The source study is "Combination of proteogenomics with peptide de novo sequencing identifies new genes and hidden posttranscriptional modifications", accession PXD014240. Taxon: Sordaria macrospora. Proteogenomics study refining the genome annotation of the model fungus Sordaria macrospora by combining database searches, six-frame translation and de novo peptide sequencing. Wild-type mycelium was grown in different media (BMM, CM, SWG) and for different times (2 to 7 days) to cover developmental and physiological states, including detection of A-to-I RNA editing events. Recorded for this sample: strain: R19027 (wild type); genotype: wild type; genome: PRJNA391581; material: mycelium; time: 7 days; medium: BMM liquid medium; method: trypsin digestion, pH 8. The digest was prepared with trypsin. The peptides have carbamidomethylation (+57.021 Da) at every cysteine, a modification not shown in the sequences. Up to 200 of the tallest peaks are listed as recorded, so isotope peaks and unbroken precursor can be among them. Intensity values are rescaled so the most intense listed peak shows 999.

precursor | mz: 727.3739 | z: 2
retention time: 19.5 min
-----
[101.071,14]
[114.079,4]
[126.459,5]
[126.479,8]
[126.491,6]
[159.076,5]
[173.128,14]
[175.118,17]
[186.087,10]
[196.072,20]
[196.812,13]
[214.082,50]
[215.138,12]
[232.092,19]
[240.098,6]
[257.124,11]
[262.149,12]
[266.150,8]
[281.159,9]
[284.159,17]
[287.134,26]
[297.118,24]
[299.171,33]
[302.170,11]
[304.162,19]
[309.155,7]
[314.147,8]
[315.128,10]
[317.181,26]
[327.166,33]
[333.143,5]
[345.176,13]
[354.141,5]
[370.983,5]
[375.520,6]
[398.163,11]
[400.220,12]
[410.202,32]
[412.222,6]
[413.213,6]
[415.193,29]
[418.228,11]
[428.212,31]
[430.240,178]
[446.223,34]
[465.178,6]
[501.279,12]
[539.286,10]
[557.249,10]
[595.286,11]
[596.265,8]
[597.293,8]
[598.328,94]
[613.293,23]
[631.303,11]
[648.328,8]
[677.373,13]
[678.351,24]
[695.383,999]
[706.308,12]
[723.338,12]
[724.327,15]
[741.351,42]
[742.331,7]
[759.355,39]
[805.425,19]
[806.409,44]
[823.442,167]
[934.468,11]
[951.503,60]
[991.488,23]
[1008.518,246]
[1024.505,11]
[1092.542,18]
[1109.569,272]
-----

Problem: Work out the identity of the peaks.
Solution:
175.118 y1 +R
262.149 y2 +S
430.240 y4 +PA
501.279 y5 +A
598.328 y6 +P
695.383 y7 +P
823.442 y8 +Q
412.222 y8^2
951.503 y9 +Q
1008.518 y10 +G
1109.569 y11 +T
232.092 b3 +GSS
345.176 b4 +I
446.223 b5 +T
631.303 b7 +GQ
759.355 b8 +Q
1024.505 b11 +PPA
413.213 y4-17
677.373 y7-18
678.351 y7-17
805.425 y8-18
806.409 y8-17
934.468 y9-17
991.488 y10-17
1092.542 y11-17
214.082 b3-18
327.166 b4-18
428.212 b5-18
613.293 b7-18
741.351 b8-18
742.331 b8-17
317.181 a4
418.228 a5
159.076 int. TG
186.087 int. GQ
215.138 int. IT
257.124 int. QQ
266.150 int. PPA
284.159 int. SIT-18
287.134 int. TGQ
302.170 int. SIT
314.147 int. GQQ
400.220 int. ITGQ
415.193 int. TGQQ
101.071 imm Q

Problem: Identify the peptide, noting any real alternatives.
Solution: GSSITGQQPPAPASR - 0.99

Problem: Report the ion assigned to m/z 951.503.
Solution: You are looking at y9 at m/z 951.503, which corresponds to the last 9 residues (QQPPAPASR), charge 1+.